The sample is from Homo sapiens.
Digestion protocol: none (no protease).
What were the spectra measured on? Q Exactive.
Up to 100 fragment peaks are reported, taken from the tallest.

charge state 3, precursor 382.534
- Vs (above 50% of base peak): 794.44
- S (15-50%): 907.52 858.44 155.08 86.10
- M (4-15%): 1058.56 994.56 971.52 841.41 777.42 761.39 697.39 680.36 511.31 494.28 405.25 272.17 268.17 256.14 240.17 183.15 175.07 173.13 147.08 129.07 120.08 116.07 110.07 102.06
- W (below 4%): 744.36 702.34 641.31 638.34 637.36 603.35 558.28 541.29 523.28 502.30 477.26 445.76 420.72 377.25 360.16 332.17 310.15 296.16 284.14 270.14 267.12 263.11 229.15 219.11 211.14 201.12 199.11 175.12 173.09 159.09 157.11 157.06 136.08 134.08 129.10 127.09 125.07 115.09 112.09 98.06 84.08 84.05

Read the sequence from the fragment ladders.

For the precursor at m/z 382.534 in charge state 3+, the neutral mass is 1144.580 Da.

y fragments, read from the C-terminus, starting with one water and one proton (19.018):
y1 175.12: +156.10 = R
y2 272.17: +97.05 = P
y? 761.39: +489.22 = a stretch of undetermined residues
y? 858.44: +97.05 = P
y? 971.52: +113.08 = L/I
y? 1058.56: +87.04 = S
Mass difference, last y ion to MH+: 87.03 = S

Partial sequence: SSLP<489.22>PR. Leu and Ile weigh the same, so both are written L.

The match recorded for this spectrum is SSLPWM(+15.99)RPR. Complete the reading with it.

The gap of 489.22 is WM(+15.99)R, calculated 489.216.
Whole peptide: calculated 1144.581 Da, measured 1144.580.

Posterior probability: 99%
Peaks accounted for:
- 175.12: y(1) +R
- 272.17: y(2) +P
- 761.39: y(5) +WM(+15.99)R
- 858.44: y(6) +P
- 971.52: y(7) +L
- 1058.56: y(8) +S
- 175.07: b(2) +SS
- 157.11: y(1)-H2O
- 511.31: y(4)-CH4SO
- 558.28: y(4)-NH3
- 697.39: y(5)-CH4SO
- 744.36: y(5)-NH3
- 794.44: y(6)-CH4SO
- 841.41: y(6)-NH3
- 907.52: y(7)-CH4SO
- 994.56: y(8)-CH4SO
- 157.06: b(2)-H2O
- 270.14: b(3)-H2O
- 147.08: a(2)
- 86.10: immonium L/I
- 112.09: immonium R-NH3
- 159.09: immonium W